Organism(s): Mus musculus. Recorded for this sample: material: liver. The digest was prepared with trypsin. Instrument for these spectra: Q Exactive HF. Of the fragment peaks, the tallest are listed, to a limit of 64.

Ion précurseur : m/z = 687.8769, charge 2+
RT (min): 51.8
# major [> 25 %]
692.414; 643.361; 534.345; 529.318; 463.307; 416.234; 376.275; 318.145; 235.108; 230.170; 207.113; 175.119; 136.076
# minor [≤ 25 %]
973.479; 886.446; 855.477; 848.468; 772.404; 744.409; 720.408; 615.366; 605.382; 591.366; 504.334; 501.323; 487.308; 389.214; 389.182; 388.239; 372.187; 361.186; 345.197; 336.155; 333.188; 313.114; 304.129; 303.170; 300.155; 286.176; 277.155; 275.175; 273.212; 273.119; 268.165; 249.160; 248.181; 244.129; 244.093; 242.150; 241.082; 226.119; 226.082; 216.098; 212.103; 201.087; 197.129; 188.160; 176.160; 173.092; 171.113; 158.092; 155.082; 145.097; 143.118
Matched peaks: y1+ 376.275 | y2+ 463.307 | y3+ 534.345 | y4+ 605.382 | y5+ 692.414 | y6+ 855.477 | b2+ 235.108 | b3+ 336.155 | b3-H2O+ 318.145 | b4-H2O+ 389.182 | a2+ 207.113 | internal ATA-H2O 226.119 | internal ATA 244.129 | internal TAL-H2O 268.165 | internal TAL 286.176 | imm(Y) 136.076 | tag ion 230.170
Match: YATALYSAASK[+229.1629] (99%)
PTMs: a TMT 6/10/11-plex tag on K11 | Elemental formula: C60[13C]4H100N13[15N]O19 | Precursor mass error: -0.1 ppm | Explained intensity: 46% | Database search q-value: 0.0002 | Protein: ATP synthase peripheral stalk subunit OSCP, mitochondrial (Atp5po, Q9DB20) | Position in protein: 41-51 | Species: Mus musculus | Precursor neutral mass: 1373.739 Da